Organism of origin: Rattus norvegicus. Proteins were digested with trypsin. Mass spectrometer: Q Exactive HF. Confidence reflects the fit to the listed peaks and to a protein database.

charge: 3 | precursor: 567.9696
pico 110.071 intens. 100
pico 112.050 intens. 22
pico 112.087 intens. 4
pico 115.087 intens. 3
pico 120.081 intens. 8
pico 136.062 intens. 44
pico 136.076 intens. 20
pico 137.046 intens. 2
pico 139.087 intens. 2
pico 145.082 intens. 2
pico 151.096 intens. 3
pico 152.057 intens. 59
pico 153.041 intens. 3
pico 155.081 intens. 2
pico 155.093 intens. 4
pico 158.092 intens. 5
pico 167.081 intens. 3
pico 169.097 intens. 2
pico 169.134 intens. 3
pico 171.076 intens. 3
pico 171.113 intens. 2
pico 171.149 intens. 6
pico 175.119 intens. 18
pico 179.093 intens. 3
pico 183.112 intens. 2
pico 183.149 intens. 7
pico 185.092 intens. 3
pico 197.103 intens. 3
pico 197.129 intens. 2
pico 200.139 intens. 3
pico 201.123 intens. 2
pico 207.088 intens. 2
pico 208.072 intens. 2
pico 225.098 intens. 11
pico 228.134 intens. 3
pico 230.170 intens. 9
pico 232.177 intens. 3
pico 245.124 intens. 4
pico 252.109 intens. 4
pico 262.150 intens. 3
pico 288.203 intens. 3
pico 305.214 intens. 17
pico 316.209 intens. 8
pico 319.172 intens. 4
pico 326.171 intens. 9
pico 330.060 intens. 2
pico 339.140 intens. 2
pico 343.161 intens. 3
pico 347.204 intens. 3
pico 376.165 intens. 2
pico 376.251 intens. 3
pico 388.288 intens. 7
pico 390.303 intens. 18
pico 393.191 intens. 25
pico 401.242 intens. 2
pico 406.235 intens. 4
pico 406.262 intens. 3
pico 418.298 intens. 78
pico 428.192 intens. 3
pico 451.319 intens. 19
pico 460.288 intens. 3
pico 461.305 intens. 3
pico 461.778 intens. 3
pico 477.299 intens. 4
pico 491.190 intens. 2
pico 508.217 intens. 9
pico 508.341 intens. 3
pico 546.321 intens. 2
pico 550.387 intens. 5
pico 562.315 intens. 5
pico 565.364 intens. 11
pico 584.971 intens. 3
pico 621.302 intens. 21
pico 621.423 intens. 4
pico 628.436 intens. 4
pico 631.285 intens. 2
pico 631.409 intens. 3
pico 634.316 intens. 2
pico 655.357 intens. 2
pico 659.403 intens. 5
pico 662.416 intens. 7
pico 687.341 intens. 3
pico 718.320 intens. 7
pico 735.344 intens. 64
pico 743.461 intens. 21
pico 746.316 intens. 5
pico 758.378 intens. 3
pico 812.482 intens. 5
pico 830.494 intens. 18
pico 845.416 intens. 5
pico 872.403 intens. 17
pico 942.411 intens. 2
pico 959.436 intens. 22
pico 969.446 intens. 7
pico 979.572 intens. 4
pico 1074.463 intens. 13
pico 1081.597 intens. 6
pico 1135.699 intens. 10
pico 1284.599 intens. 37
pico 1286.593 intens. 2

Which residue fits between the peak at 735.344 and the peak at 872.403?
For a gap of 137.059, the match is histidine (H), with residue mass 137.059.

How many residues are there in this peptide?
12 amino acid residues.

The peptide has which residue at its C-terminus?
Arginine (R)

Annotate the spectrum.
175.119 y1 | 262.150 y2 | 393.191 y3 | 508.217 y4 | 621.302 y5 | 735.344 y6 | 872.403 y7 | 959.436 y8 | 1074.463 y9 | 1284.599 y11 | 418.298 b1 | 628.436 b3 | 743.461 b4 | 830.494 b5 | 1081.597 b7 | 655.357 b9^2 | 158.092 y1-NH3 | 245.124 y2-NH3 | 376.165 y3-NH3 | 491.190 y4-NH3 | 718.320 y6-NH3 | 428.192 y7-NH3^2 | 942.411 y8-NH3 | 812.482 b5-H2O | 390.303 a1 | 197.103 int. SH-CO | 200.139 int. NL-CO | 207.088 int. SH-H2O | 225.098 int. SH | 228.134 int. NL | 252.109 int. HN | 326.171 int. PLN(+0.98) | 339.140 int. SHN | 343.161 int. NLD | 110.071 imm. H | 112.087 imm. R-NH3 | 305.214 tag ion

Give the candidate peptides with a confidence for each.
(+304.21)-IPLN(+0.98)SHNLDMSR
Est. probability: 99%

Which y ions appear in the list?
y1, y2, y3, y4, y5, y6, y7, y8, y9 and y11.

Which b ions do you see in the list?
b1, b3, b4, b5, b7 and b9.

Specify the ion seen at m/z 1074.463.
That's y9 at m/z 1074.463, in other words the last 9 residues (NSHNLDMSR), charge 1+.

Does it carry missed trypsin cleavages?
Zero missed sites.